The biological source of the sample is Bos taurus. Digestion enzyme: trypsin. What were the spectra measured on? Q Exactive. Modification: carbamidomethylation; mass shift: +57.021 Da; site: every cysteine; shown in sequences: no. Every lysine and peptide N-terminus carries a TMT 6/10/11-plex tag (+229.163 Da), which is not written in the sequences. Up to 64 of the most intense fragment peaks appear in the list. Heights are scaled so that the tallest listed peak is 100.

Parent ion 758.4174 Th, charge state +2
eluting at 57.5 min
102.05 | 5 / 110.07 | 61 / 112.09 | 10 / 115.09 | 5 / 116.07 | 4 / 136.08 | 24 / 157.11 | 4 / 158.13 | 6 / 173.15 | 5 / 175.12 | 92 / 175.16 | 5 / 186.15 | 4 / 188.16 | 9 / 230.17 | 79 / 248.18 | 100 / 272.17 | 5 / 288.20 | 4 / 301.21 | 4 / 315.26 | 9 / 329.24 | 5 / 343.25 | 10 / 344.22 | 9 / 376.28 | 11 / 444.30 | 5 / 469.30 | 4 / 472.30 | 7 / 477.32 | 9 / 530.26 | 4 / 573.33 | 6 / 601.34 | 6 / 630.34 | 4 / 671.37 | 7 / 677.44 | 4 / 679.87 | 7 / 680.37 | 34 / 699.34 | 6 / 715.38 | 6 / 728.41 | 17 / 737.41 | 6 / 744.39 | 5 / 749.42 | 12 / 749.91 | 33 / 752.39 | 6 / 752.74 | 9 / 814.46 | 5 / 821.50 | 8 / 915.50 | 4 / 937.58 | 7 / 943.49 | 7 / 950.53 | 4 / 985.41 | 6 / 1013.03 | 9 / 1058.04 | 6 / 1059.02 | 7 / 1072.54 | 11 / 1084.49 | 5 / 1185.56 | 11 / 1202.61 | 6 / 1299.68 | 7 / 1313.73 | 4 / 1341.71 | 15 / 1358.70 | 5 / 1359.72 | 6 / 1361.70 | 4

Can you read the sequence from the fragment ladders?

The neutral mass is 1514.820 Da for the 2+ precursor at m/z 758.4174.

The y-ion series, read from the C-terminus, with a start of 19.018 (water plus a proton):
y1 175.12: +156.10 = R
y3 444.30: +269.18 = a gap consistent with L/I + R
y ion 915.50: +471.20 = a gap (residues unknown)
From: last y ion; to: whole peptide (MH+); difference: 600.33 = a gap (residues unknown)

b ladder (N-terminus first), start = proton (1.007):
b1 343.25: +342.24 = L/I with the terminal +229.16
b2 472.30: +129.05 = E
b3 601.34: +129.04 = E
b4 715.38: +114.04 = N
b5 814.46: +99.08 = V
b6 943.49: +129.03 = E
b7 1072.54: +129.05 = E
b9 1341.71: +269.17 = a gap consistent with L/I + R
Gap between the last b ion and the whole peptide (MH+, less water): 156.11 = R

Partial sequence: LEENVEE[gap 269.17]R. Mass does not tell L from I, so L stands for either.

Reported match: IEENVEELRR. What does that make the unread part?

LR accounts for the 269.17 gap (calc. 269.185).
Calculated mass 1514.826 Da; observed 1514.820 Da.

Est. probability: 0.99
Peaks accounted for:
- 175.12: y1
- 444.30: y3
- 915.50: y7
- 343.25: b1
- 472.30: b2
- 601.34: b3
- 715.38: b4
- 814.46: b5
- 943.49: b6
- 1072.54: b7
- 1341.71: b9
- 671.37: b9²⁺
- 157.11: y1-H2O
- 315.26: a1
- 1313.73: a9
- 749.42: prec-H2O²⁺
- 749.91: prec-NH3²⁺
- 102.05: immonium E
- 112.09: immonium R-NH3
- 230.17: whole tag